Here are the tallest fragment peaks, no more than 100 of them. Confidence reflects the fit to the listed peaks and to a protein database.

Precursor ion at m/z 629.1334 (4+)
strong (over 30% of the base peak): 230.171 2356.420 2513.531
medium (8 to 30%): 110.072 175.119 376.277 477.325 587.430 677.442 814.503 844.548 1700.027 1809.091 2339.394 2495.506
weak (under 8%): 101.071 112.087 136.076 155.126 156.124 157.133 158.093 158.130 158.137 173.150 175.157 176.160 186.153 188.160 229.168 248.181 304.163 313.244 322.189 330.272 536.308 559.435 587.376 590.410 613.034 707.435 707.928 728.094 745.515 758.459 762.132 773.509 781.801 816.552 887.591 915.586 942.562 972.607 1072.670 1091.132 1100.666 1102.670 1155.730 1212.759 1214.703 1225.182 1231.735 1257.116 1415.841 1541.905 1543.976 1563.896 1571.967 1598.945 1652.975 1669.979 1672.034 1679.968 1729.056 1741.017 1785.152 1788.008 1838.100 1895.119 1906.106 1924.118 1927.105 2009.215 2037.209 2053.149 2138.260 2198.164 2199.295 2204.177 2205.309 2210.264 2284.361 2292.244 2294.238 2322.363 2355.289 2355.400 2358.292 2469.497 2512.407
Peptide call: [+229.1629]-K[+229.1629]WAAGQNK[+229.1629]QHSITK[+229.1629]
Probability: 99%
Not ruled out: n/a
Modifications: a TMT 6/10/11-plex tag on the N-terminus, a TMT 6/10/11-plex tag on K1, a TMT 6/10/11-plex tag on K8 and a TMT 6/10/11-plex tag on K14
Calculated mass: 2512.5050 Da
Error: -0.2 ppm
Explained intensity: 56%
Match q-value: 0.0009
Protein match: Endothelial differentiation-related factor 1 (EDF1, O60869)
Position in protein: 43-56
Observed mass: 2512.504 Da
Stretches of unproven order: none
Fragment ions:
- 376.277: y1
- 477.325: y2
- 590.410: y3
- 677.442: y4
- 814.503: y5
- 942.562: y6
- 707.435: y8^2
- 1598.945: y10
- 1669.979: y11
- 1741.017: y12
- 1927.105: y13
- 587.430: b1
- 773.509: b2
- 844.548: b3
- 915.586: b4
- 972.607: b5
- 1100.666: b6
- 1214.703: b7
- 1571.967: b8
- 1700.027: b9
- 613.034: b10^3
- 1924.118: b11
- 2037.209: b12
- 2138.260: b13
- 1906.106: b11-H2O
- 559.435: a1
- 745.515: a2
- 816.552: a3
- 887.591: a4
- 1072.670: a6
- 1543.976: a8
- 1672.034: a9
- 2009.215: a12
- 2513.531: precursor
- 101.071: imm. Q
- 110.072: imm. H
- 230.171: whole tag

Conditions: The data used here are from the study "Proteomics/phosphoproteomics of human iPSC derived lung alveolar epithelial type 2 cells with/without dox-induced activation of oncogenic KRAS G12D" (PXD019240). In terms of species, the sample is from Homo sapiens. Protease for the digest: trypsin. The spectra were recorded on Q Exactive HF-X. Multiply charged fragments may be listed at their singly charged m/z, since the data were charge-deconvoluted.